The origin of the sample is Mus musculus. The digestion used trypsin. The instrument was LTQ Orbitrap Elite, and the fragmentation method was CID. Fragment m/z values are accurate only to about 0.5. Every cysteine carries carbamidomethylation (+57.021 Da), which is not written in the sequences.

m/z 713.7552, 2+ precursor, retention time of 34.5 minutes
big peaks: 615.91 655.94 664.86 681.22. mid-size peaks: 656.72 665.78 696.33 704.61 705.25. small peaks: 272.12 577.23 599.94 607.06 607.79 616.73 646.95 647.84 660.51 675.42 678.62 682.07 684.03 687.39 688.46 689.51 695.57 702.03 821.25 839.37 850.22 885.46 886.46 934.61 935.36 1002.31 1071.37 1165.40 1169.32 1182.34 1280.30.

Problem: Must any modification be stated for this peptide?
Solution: Yes. The peptide carries the following: phosphorylation on S3 and phosphorylation on T4.

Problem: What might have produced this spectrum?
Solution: KES[Phospho]T[Phospho]DESEVDK
Confidence: fairly high, 95%
Other contenders: none in contention

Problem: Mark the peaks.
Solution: 577.23 [y5] | 821.25 [y7 +DE] | 1002.31 [y8 +T[Phospho]] | 850.22 [b6] | 1165.40 [b9 +SEV] | 1071.37 [y9-H3PO4] | 839.37 [b7-H3PO4] | 1182.34 [b10-H3PO4] | 664.86 [precursor-H3PO4++] | 704.61 [precursor-H2O++]